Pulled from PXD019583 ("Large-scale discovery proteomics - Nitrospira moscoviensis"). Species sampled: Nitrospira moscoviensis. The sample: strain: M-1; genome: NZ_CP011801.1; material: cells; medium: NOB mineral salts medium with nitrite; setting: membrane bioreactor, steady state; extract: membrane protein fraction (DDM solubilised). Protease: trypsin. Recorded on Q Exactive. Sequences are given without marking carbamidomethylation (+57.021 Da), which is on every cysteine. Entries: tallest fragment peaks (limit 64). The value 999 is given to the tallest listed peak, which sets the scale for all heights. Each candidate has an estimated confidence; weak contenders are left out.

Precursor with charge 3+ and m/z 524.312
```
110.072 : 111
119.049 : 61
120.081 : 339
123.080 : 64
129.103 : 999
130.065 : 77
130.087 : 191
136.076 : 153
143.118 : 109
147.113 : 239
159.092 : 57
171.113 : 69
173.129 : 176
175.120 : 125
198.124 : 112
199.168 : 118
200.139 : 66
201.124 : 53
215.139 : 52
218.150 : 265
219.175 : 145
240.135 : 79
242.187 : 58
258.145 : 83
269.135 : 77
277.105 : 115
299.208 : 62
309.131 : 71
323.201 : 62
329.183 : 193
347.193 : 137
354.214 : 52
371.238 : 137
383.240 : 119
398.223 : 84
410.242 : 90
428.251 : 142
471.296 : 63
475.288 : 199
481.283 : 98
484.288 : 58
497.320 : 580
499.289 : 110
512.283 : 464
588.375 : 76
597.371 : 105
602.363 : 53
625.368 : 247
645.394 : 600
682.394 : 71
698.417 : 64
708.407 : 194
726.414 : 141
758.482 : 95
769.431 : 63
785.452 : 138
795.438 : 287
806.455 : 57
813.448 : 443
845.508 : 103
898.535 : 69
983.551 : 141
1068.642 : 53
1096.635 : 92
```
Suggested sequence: (fo)-VVRELTSLGLKEAK
Confidence in the match: high
Modified residues: formylation on the N-terminus
Monoisotopic mass: 1569.9090 Da
Matched intensity: 67%
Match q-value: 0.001
Protein match: Multifunctional fusion protein (rplJL, A0A0K2G9H7)
Species: Nitrospira moscoviensis
Residues the ladder does not order: V1-R3
Fragment assignments: {"y1": 147.113, "y2": 218.150, "y3": 347.193, "y4": 475.288, "y5": 588.375, "y6": 645.394, "y6^2": 323.201, "y7": 758.482, "y8": 845.508, "b3": 383.240, "b4": 512.283, "b5": 625.368, "b6": 726.414, "b7": 813.448, "b9": 983.551, "b10": 1096.635, "y1-18": 129.103, "y1-17": 130.087, "y2-18": 200.139, "y2-17": 201.124, "y3-18": 329.183, "b6-18": 708.407, "b7-18": 795.438, "b7-18^2": 398.223, "a4": 484.288, "a5": 597.371, "a6": 698.417, "a7": 785.452, "a10": 1068.642, "LG-28 internal": 143.118, "LG internal": 171.113, "LT internal": 215.139, "KE-18 internal": 240.135, "LK internal": 242.187, "KE internal": 258.145, "GLK internal": 299.208, "GLKE internal": 428.251}